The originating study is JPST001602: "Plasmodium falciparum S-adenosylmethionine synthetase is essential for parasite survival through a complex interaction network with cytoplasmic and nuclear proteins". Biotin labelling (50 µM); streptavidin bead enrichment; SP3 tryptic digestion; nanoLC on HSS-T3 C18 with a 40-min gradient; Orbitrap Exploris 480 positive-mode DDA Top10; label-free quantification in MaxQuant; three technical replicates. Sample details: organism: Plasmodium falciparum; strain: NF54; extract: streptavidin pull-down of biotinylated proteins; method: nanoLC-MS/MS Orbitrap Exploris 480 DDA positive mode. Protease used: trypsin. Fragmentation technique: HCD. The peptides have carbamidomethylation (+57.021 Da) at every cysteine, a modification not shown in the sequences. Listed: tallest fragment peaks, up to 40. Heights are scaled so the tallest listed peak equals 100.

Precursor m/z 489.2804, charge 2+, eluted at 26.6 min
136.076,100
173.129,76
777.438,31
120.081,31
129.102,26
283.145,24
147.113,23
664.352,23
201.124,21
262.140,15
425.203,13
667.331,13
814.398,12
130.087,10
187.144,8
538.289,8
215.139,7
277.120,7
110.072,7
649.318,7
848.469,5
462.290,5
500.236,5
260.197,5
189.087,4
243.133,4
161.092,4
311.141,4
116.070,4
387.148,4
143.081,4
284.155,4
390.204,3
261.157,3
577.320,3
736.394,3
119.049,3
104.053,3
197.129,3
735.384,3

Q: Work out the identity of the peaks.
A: 129.102: y1-H2O, 130.087: y1-NH3, 147.113: y1, 173.129: a2, 201.124: b2, 260.197: y2, 462.290: y4, 577.320: y5, 664.352: y6, 777.438: y7

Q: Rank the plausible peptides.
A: SLLSDTTLK
Probability correct: 0.99

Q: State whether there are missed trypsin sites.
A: Zero.

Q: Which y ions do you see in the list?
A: y1, y2, y4, y5, y6 and y7.